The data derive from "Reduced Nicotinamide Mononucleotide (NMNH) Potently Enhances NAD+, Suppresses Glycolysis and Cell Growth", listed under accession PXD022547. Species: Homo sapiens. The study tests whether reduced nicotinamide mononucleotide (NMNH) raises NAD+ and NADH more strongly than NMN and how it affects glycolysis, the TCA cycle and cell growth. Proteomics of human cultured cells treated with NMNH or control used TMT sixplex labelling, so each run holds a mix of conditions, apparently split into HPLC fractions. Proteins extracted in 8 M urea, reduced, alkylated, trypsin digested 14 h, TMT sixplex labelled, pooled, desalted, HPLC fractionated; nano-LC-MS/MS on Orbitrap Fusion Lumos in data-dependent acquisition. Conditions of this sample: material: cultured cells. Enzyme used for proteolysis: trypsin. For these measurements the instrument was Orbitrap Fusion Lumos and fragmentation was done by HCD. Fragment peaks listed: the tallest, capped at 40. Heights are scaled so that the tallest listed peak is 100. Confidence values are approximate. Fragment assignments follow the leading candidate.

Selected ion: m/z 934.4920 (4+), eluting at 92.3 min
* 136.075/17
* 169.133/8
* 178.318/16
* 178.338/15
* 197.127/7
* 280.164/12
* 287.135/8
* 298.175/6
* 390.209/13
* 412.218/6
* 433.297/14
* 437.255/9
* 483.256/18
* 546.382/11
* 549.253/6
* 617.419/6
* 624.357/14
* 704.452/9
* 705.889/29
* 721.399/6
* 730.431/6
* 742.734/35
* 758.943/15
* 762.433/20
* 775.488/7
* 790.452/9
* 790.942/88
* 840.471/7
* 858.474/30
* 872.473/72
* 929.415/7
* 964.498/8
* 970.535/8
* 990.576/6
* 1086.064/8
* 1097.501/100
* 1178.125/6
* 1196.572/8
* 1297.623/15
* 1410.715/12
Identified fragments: 1097.501 (y9), 790.942 (b10++), 872.473 (b11++), 705.889 (b8++), 762.433 (b9++), 483.256 (int. PVTNA), 136.075 (Imm-Y), 1297.623 (y11), 624.357 (b7++), 390.209 (y3), 280.164 (int. PVT-H2O), 1410.715 (y12), 169.133 (int. PV-CO), 1196.572 (y10), 287.135 (int. TNA), 970.535 (b13++), 929.415 (y7), 197.127 (int. PV), 298.175 (int. PVT), 549.253 (y9++), 412.218 (int. PVTN)
Best match: (+229.16)-M(+15.99)K(+229.16)EIAEAYLGYPVTNAVITVPAYFNDSQR (0.90)
Mods: a TMT 6/10/11-plex tag on the N-terminus, oxidation on M1 and a TMT 6/10/11-plex tag on K2 | Elemental formula: C164[13C]8H266N38[15N]2O50S | Calculated mass: 3733.9431 Da | Mass error: -1.1 ppm | Share of listed intensity explained: 68% | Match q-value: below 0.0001 | Protein match: Heat shock 70 kDa protein 1A (HSPA1A, P0DMV8) | Location: 127-155 | Taxon: Homo sapiens | Measured neutral mass: 3733.939 Da | Order not shown by the fragments: M1-A7, P12-V13, T14-V17, P21-A22, Y23-D26, S27-R29